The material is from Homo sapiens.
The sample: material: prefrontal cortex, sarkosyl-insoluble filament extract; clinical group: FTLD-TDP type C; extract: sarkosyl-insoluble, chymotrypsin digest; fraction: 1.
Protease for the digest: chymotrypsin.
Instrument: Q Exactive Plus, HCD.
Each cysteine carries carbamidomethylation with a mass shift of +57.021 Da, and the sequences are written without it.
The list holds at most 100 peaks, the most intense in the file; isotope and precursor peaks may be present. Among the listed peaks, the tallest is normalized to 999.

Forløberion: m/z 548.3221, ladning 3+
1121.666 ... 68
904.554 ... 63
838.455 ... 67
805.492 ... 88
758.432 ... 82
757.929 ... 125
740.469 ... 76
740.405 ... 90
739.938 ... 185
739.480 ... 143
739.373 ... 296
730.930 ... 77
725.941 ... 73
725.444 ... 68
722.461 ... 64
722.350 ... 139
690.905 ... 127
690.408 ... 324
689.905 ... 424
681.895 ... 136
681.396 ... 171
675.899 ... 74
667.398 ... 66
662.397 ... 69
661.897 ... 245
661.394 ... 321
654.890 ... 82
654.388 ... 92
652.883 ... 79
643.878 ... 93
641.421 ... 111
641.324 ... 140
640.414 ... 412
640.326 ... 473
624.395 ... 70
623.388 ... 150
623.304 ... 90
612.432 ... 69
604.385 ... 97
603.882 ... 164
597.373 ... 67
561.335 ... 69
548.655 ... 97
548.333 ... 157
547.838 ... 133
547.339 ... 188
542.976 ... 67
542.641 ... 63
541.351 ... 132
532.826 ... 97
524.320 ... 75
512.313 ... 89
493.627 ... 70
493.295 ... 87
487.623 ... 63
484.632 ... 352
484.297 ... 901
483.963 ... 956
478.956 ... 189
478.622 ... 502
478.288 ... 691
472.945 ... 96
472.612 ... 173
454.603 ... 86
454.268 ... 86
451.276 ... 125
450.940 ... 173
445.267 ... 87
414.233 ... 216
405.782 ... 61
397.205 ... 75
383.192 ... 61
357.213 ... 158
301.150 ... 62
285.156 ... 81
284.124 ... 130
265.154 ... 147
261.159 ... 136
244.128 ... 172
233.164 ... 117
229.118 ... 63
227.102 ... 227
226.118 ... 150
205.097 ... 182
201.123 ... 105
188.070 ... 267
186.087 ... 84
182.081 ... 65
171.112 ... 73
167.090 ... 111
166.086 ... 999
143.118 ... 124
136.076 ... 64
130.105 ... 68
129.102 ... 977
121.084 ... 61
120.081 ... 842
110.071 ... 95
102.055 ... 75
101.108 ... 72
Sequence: KDIGPEVVKKVNAVF
Assignment confidence: 0.99
Alternatives: nothing close
Modifications: none; Monoisotopic mass: 1641.9454 Da; Mass error: -0.6 ppm; Explained intensity: 35%; Bonds covered: 10 of 14; Protein match: Peroxisomal multifunctional enzyme type 2 (HSD17B4, P51659); Protein positions: 636-650; Species: Homo sapiens; Observed mass: 1641.944 Da
Ions assigned:
mz,ion
166.086,y1
265.154,y2
805.492,y7
904.554,y8
643.878,y12^2
757.929,y14^2
244.128,b2
357.213,b3
414.233,b4
640.326,b6
654.388,b12^2
689.905,b13^2
226.118,b2-H2O
227.102,b2-NH3
397.205,b4-NH3
623.304,b6-NH3
681.396,b13-NH3^2
730.930,b14-NH3^2
101.108,a1
542.641,p-NH3^3
284.124,int GPE
285.156,int VNA
383.192,int DIGP
102.055,imm. E
120.081,imm. F
121.084,imm. F iso1
167.090,y1 iso1
542.976,p-NH3^3 iso1
641.324,b6 iso1
654.890,b12^2 iso1
681.895,b13-NH3^2 iso1
690.408,b13^2 iso1
690.905,b13^2 iso2
758.432,y14^2 iso1